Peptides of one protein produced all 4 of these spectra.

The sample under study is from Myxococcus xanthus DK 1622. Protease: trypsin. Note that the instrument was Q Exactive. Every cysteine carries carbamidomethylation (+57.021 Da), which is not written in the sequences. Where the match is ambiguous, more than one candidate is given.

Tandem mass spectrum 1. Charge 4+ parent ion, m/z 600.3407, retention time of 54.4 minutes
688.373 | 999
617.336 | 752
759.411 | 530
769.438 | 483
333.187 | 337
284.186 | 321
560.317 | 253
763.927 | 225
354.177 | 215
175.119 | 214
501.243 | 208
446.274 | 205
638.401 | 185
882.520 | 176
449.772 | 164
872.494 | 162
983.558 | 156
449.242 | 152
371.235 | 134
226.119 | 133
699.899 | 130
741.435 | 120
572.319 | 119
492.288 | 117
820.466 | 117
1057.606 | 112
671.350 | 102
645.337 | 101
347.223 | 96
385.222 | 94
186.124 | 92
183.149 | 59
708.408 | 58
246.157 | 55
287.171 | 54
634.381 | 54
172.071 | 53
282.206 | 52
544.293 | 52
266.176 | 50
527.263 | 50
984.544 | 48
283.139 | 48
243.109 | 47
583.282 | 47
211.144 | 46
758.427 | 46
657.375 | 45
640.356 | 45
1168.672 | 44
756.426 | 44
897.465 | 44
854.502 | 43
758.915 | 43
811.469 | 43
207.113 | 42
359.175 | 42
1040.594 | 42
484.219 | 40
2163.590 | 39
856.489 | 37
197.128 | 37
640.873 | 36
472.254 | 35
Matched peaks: 175.119 is y1 | 246.157 is y2 | 333.187 is y3 | 446.274 is y4 | 560.317 is y5 | 617.336 is y6 | 688.373 is y7 | 759.411 is y8 | 872.494 is y9 | 758.915 is y15^2 | 371.235 is b3 | 186.124 is b3^2 | 638.401 is b6 | 769.438 is b7 | 385.222 is b7^2 | 882.520 is b8 | 983.558 is b9 | 492.288 is b9^2 | 1040.594 is b10 | 1168.672 is b11 | 634.381 is b12^2 | 699.899 is b13^2 | 763.927 is b14^2 | 820.466 is b15^2 | 671.350 is y7-NH3 | 197.128 is b2-H2O | 811.469 is b15-H2O^2 | 172.071 is internal-GN | 183.149 is internal-PL-CO | 211.144 is internal-PL | 243.109 is internal-AGN | 287.171 is internal-TGK | 359.175 is internal-VMQ
ID: ITRPLGMLTGKVMQLAAGNLSAR, probability 99%

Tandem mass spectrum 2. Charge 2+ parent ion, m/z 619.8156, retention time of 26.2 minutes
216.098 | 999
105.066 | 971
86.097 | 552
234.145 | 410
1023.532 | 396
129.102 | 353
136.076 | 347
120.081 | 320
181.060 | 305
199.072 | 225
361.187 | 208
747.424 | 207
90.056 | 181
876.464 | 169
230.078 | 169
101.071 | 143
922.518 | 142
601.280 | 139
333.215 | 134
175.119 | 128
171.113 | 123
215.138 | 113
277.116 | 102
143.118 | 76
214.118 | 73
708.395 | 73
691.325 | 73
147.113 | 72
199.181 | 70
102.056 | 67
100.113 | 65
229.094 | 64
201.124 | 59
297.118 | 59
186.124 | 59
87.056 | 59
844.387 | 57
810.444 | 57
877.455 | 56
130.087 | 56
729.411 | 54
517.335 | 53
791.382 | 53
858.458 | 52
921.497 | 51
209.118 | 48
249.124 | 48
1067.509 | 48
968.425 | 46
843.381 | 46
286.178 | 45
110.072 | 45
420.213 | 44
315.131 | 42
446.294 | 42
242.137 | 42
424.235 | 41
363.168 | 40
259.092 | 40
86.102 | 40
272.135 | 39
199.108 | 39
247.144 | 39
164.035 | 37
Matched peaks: 147.113 is y1 | 234.145 is y2 | 333.215 is y3 | 446.294 is y4 | 517.335 is y5 | 747.424 is y7 | 876.464 is y8 | 1023.532 is y9 | 216.098 is b2 | 363.168 is b3 | 129.102 is y1-H2O | 130.087 is y1-NH3 | 729.411 is y7-H2O | 858.458 is y8-H2O | 199.072 is b2-NH3 | 249.124 is internal-FE-CO | 259.092 is internal-EE | 277.116 is internal-FE | 286.178 is internal-TAL | 86.097 is immonium L/I | 101.071 is immonium Q | 102.056 is immonium E | 120.081 is immonium F
ID: SQFEETALVSK, probability 99%

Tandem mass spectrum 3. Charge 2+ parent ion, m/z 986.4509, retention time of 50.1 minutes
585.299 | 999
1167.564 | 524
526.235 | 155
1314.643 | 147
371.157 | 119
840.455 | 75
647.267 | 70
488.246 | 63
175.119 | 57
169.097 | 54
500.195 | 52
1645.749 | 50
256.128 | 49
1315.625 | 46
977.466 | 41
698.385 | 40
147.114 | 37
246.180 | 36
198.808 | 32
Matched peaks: 175.119 is y1 | 488.246 is y4 | 585.299 is y5 | 698.385 is y6 | 840.455 is y8 | 1167.564 is y11 | 1314.643 is y12 | 1645.749 is y15 | 256.128 is b3 | 169.097 is internal-AP | 371.157 is internal-PASD | 500.195 is internal-PASDE | 647.267 is internal-PASDEF
ID: SAPASDEFPDDAALPPSER, probability 99%

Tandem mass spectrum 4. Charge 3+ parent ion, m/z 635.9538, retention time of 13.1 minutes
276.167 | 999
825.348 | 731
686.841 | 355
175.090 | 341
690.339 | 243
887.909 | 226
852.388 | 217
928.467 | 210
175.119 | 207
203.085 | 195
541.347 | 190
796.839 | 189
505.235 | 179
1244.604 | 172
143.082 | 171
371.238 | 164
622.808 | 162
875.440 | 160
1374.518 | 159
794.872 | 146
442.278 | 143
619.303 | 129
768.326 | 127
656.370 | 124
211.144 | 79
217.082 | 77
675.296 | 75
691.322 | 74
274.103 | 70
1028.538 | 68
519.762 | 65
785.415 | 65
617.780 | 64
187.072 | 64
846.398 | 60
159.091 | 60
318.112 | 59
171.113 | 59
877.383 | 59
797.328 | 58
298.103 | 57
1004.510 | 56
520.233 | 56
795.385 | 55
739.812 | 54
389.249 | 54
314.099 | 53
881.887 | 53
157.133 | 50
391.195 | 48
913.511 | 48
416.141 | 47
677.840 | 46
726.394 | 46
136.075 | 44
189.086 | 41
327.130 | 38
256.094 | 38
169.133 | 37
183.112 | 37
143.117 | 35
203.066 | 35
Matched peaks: 175.119 is y1 | 371.238 is y3 | 442.278 is y4 | 541.347 is y5 | 656.370 is y6 | 785.415 is y7 | 913.511 is y8 | 1028.538 is y9 | 1244.604 is y11 | 622.808 is y11^2 | 686.841 is y13^2 | 794.872 is y15^2 | 852.388 is y16^2 | 887.909 is y17^2 | 203.085 is b2 | 318.112 is b3 | 677.840 is y13-H2O^2 | 175.090 is a2 | 256.094 is internal-ADS-H2O | 274.103 is internal-ADS
ID: MADSEGASEDKEDVAPVR, probability 99%

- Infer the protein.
  HAMP domain protein (MXAN_4562, Q1D3P3).

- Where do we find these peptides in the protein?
  SAPASDEFPDDAALPPSER (10-28), SQFEETALVSK (108-118), MADSEGASEDKEDVAPVR (179-196), ITRPLGMLTGKVMQLAAGNLSAR (283-305).

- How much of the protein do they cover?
  Out of 591 residues, 71; that is 12%.